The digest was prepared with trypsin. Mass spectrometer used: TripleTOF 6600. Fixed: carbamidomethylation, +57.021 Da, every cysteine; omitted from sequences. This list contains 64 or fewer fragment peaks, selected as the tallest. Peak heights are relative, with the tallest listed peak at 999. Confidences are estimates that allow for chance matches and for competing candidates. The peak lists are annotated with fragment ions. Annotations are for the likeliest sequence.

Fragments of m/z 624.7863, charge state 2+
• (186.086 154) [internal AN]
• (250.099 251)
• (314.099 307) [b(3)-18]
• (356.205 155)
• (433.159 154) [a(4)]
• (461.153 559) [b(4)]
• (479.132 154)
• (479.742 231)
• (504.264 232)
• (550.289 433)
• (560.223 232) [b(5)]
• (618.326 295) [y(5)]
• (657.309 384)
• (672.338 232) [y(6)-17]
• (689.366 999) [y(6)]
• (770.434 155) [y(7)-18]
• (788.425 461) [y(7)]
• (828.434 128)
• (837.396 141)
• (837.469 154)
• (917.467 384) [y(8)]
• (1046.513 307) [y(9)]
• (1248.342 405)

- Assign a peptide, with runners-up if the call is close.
  DSEEVANTVER [almost certain]

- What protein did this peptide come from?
  Glycosyl hydrolase, family 31 (X801_01528, A0A1S8X760), residues 105 to 115; it is shared, with other genes numbering 1.

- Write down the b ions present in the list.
  b4 and b5.

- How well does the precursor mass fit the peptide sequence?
  The m/z should be 624.7888 in theory, so the error is -3.9 ppm.

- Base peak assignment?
  The peak at m/z 689.366 is the ion y(6), which here means the last 6 residues (ANTVER), charge 1+.